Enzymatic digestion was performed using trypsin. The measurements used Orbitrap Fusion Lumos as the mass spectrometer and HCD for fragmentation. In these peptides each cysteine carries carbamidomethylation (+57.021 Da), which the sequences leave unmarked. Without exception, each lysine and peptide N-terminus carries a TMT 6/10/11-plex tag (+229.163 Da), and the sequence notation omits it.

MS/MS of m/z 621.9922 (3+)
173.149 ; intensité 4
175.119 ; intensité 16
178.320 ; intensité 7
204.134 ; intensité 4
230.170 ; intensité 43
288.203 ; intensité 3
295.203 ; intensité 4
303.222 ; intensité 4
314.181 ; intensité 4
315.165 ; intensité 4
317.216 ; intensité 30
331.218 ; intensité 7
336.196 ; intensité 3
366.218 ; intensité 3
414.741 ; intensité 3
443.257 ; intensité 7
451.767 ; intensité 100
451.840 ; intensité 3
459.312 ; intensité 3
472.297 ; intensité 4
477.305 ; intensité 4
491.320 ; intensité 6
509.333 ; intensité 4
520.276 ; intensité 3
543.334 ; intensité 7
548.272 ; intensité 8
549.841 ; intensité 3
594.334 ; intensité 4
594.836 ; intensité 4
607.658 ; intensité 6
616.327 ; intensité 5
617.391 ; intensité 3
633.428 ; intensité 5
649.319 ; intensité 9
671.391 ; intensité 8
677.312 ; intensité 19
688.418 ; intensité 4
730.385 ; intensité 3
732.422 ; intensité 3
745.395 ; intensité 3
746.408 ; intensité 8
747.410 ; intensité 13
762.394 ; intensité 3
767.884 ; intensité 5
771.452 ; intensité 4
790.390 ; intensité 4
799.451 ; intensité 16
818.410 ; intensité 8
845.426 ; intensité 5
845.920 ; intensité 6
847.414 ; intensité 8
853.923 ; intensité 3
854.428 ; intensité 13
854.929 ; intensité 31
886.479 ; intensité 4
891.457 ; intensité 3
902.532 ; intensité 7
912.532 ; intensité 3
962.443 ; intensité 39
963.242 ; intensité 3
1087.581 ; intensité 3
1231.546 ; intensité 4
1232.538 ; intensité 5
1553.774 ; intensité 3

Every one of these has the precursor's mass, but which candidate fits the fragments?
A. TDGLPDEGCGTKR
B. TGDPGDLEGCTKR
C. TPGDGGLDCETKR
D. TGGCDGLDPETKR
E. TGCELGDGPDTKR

It's E: TGCELGDGPDTKR. Ion types: b and y; matched: 6 for A, 6 for B, 6 for C, 6 for D and 14 for E.

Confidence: 99%
Assigned peaks: 175.119 y1, 633.428 y3, 317.216 y3 2+, 902.532 y6, 451.767 y6 2+, 594.334 y9 2+, 331.218 b1, 548.272 b3, 677.312 b4, 790.390 b5, 847.414 b6, 962.443 b7, 1231.546 b10, 845.426 b12 2+, 366.218 y4-NH3 2+, 414.741 y5-NH3 2+, 443.257 y6-NH3 2+, 303.222 a1, 520.276 a3, 649.319 a4, 459.312 internal-TK, 671.391 internal-PDTK, 230.170 intact tag, 594.836 y9 2+ M+1, 845.920 b12 2+ M+1